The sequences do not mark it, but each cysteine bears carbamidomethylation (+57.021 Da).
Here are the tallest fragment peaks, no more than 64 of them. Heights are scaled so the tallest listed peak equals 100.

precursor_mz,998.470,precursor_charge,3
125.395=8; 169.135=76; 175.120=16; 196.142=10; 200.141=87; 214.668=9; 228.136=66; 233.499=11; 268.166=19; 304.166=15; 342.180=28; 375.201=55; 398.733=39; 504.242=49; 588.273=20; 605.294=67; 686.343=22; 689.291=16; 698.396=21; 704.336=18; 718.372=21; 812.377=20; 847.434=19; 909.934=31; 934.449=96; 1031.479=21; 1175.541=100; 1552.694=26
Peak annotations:
- y1, 175.120
- y2, 304.166
- y3, 375.201
- y4, 504.242
- y5, 605.294
- y6, 718.372
- y7, 847.434
- y8, 934.449
- y16^2+, 909.934
- b6, 698.396
- b11, 1175.541
- b11^2+, 588.273
- b13^2+, 686.343
- internal NI-CO, 200.141
- internal NI, 228.136
- internal PVA, 268.166
- internal NIN, 342.180
Candidates, best first: {"KNINLDSADGM[Oxidation]PVASTDQWSELTEAER": "90%"}
PTMs: oxidation on M11
Elemental formula: C124H197N35O49S
Calculated monoisotopic mass: 2992.3720 Da
Matched intensity: 74%
Bond coverage: 11 of 26
Source protein: Ciliary neurotrophic factor (CNTF, P26441)
Position in protein: 46-72
Species: Homo sapiens
Order taken from the database: K1-D6, S7-M11, P12-V13, A14-W19

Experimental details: The analysed material came from Homo sapiens. The spectra were recorded with HCD fragmentation.